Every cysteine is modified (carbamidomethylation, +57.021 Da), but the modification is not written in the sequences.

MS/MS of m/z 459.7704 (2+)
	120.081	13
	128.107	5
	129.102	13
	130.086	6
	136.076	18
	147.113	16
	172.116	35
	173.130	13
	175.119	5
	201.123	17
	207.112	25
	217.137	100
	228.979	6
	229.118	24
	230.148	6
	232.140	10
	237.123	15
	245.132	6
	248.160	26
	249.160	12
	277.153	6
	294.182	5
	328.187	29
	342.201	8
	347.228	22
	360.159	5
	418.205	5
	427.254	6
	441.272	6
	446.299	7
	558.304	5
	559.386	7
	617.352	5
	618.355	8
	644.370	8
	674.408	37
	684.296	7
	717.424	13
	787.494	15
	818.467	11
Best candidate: MIDLVVTK, confident
Elemental formula: C41H75N9O12S; Calculated monoisotopic mass: 917.5256 Da; Mass error: +0.7 ppm; Matched intensity: 63%; Stretches of unproven order: none
Peak annotations: y1-H2O = 129.10; y1-NH3 = 130.09; y1 = 147.11; int VT-CO = 173.13; int VT = 201.12; a2 = 217.14; int ID = 229.12; y2-H2O = 230.15; b2 = 245.13; y2 = 248.16; int DLV = 328.19; int IDL = 342.20; y3 = 347.23; b3 = 360.16; int DLVV = 427.25; int IDLV = 441.27; y4 = 446.30; y5 = 559.39; y6 = 674.41; y7 = 787.49

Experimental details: Recorded for this sample: organism: Metallosphaera javensis; material: whole cells; treatment: none (host monoculture). Proteins were digested with trypsin. Acquisition: HCD on Orbitrap Exploris 480.